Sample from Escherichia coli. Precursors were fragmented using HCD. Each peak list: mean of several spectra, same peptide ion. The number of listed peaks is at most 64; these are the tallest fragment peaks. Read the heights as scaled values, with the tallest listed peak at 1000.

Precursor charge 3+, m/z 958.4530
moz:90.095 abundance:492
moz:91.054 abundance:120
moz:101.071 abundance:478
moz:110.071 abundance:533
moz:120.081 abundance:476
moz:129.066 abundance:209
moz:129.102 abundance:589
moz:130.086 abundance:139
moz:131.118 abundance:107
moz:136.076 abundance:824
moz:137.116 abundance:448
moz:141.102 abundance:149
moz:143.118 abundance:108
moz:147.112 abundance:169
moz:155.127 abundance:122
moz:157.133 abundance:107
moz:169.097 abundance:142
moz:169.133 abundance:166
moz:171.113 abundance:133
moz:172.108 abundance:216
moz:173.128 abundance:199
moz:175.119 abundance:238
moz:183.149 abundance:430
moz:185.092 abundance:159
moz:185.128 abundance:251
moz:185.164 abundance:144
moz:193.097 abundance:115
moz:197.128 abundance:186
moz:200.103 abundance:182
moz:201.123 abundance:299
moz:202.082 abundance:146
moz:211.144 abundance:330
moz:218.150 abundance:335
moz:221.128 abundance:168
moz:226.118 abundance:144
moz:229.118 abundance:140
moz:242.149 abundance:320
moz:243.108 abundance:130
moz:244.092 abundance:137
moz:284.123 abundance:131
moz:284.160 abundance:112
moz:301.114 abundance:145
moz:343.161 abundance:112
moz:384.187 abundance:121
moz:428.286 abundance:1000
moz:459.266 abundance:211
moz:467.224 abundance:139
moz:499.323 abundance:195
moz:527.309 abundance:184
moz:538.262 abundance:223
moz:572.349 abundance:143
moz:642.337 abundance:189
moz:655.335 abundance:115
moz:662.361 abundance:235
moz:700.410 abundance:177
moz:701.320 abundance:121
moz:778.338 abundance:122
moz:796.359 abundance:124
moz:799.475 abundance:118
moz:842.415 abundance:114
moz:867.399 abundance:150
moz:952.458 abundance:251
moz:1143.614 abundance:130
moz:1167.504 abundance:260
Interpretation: GANFDKYAGQDIVSN[Deamidated]ASCTTNCLAPLAK
Chance of being right: 0.55
Lower-ranked matches: GANFDKYAGQDIVSNASCTTN[Deamidated]CLAPLAK, 0.35
Positional isomers that this scan does not fully resolve.
From protein: Glyceraldehyde-3-phosphate dehydrogenase A (gapA, P0A9B2) | Residues: 133-160
Explained peaks for the first candidate:
147.112  y1+
218.150  y2+
428.286  y4+
499.323  y5+
129.066  b2+
243.108  b3+
796.359  b7+
867.399  b8+
1167.504  b11+
129.102  y1-H2O+
130.086  y1-NH3+
201.123  y2-NH3+
101.071  a2+
301.114  int(GQD)
120.081  imm F
136.076  imm Y